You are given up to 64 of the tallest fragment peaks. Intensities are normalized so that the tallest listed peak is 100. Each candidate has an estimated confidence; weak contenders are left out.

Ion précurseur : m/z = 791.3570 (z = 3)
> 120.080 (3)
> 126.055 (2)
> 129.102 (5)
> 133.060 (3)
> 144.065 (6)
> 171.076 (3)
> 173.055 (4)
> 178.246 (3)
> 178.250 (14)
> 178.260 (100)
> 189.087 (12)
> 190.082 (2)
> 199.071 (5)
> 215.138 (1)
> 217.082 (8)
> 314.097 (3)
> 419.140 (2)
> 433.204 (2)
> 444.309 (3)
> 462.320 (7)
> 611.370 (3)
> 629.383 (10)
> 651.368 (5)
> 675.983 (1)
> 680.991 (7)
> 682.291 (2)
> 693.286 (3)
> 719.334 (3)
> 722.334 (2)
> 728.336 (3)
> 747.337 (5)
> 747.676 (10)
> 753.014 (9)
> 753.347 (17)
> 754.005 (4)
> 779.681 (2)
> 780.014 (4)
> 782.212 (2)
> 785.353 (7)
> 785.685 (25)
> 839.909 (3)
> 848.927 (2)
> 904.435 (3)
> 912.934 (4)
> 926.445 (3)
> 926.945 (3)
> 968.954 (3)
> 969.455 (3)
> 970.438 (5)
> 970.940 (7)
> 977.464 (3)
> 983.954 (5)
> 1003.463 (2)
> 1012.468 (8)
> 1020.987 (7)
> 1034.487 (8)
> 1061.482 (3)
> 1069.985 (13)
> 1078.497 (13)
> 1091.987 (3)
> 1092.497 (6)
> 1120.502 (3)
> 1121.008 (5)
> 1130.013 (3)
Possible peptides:
- DTDSEEEIREAFRVFDKDGN - fairly high
Modifications: none | Calculated mass: 2371.0564 Da | Precursor neutral mass: 2371.049 Da | Order not fixed by the main ion series: E5-F15
Marked peaks:
785.685  precursor-NH3+++
753.347  y(19)+++ isotope
1069.985  y(18)-NH3++
1078.497  y(18)++
189.087  a(2)
753.014  y(19)+++
1012.468  y(17)-NH3++
1034.487  b(17)++
217.082  b(2)
680.991  y(17)+++
970.940  b(16)++ isotope
785.353  precursor-H2O+++
1020.987  y(17)++
1092.497  b(18)++ isotope
199.071  b(2)-H2O
970.438  b(16)++
1121.008  b(19)++ isotope
912.934  b(15)++
173.055  y(2)-NH3
1091.987  b(18)++
969.455  y(16)-NH3++ isotope
133.060  y(1)
120.080  F immonium
1120.502  b(19)++
904.435  y(15)-NH3++
314.097  b(3)-H2O
977.464  y(16)++
839.909  y(14)-NH3++
719.334  y(18)+++
968.954  y(16)-NH3++
433.204  y(4)
419.140  b(4)
190.082  y(2)

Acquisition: Organism(s): Homo sapiens. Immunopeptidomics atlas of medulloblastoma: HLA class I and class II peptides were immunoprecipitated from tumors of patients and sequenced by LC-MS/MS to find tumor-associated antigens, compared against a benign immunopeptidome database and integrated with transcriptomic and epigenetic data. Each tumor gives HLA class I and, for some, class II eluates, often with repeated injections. Experimental condition: material: brain tumor tissue; clinical group: medulloblastoma; extract: HLA class II immunoprecipitation (Tü39 and L243). These are peptides measured without any protease digest. Instrument: Orbitrap Fusion Lumos; fragmentation: HCD.